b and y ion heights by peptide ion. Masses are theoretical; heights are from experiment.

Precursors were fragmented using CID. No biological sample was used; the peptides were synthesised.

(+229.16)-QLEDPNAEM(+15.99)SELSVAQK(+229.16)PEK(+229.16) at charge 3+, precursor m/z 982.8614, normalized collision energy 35
[358.229, 48][b1] [376.276, 95][y1] [471.313, 48][b2] [544.347, 48][y5 2+] [579.866, 95][y6 2+] [600.355, 190][b3] [602.371, 381][y3] [672.916, 48][y8 2+] [715.382, 1000][b4] [729.458, 48][y9 2+]
[911.013, 48][y12 2+] [926.478, 48][b6] [959.629, 95][y4] [997.515, 48][b7] [1087.688, 95][y5] [1116.601, 905][y16 2+] [1126.558, 143][b8] [1158.725, 238][y6] [1173.107, 333][b17 2+] [1174.114, 143][y17 2+]
[1238.636, 48][y18 2+] [1295.178, 95][y19 2+] [1344.825, 95][y8]

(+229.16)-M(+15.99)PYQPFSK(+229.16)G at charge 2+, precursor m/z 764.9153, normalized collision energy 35
[377.206, 300][b1] [433.297, 60][y2] [520.329, 150][y3] [528.290, 10][y7 2+] [576.816, 30][y8 2+] [637.322, 50][b3] [667.398, 40][y4] [764.450, 160][y5] [765.380, 100][b4] [892.509, 80][y6]
[1009.501, 30][b6] [1055.572, 30][y7] [1096.533, 20][b7] [1152.625, 1000][y8]

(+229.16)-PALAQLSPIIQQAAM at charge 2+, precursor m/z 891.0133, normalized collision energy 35
[398.260, 40][b2] [420.191, 40][y4] [511.344, 120][b3] [548.250, 160][y5] [582.381, 160][b4] [661.334, 160][y6] [710.440, 200][b5] [774.418, 40][y7] [823.524, 960][b6] [871.471, 760][y8]
[910.556, 1000][b7] [958.503, 600][y9] [1071.587, 80][y10] [1120.693, 320][b9] [1199.645, 80][y11] [1233.777, 480][b10] [1270.682, 40][y12] [1361.835, 160][b11]

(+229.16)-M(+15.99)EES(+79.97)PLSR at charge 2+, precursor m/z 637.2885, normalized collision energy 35
[262.151, 70][y2] [375.235, 20][y3] [377.206, 50][b1] [449.189, 30][y7 2+] [472.288, 1000][y4] [506.248, 110][b2] [768.329, 30][y6] [802.289, 40][b4] [897.371, 10][y7] [1012.426, 90][b6]
[1099.458, 20][b7]

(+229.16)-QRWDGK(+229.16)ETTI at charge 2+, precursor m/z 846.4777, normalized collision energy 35
[358.229, 20][b1] [514.330, 40][b2] [615.361, 70][b6 2+] [667.867, 30][y9 2+] [679.883, 250][b7 2+] [700.409, 40][b3] [730.407, 60][b8 2+] [780.930, 160][b9 2+] [815.436, 1000][b4] [820.498, 40][y5]
[877.519, 750][y6] [992.546, 30][y7] [1178.625, 40][y8]

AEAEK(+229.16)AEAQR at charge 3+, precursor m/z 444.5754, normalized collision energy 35
[175.119, 30][y1] [201.087, 170][b2] [272.124, 60][b3] [303.178, 150][y2] [374.215, 200][y3] [379.716, 190][b5 2+] [401.167, 90][b4] [415.234, 260][b6 2+] [466.280, 230][y6 2+] [479.756, 190][b7 2+]
[503.257, 180][y4] [515.274, 40][b8 2+] [530.801, 120][y7 2+] [566.320, 1000][y8 2+] [574.294, 260][y5] [579.304, 40][b9 2+] [630.841, 20][y9 2+] [758.425, 10][b5]

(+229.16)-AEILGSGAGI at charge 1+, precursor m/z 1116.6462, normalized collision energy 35
[430.250, 390][b2] [543.334, 510][b3] [574.320, 20][y7] [656.418, 640][b4] [687.404, 10][y8] [713.440, 390][b5] [800.472, 410][b6] [816.446, 10][y9] [857.493, 460][b7] [928.530, 1000][b8]
[985.552, 610][b9]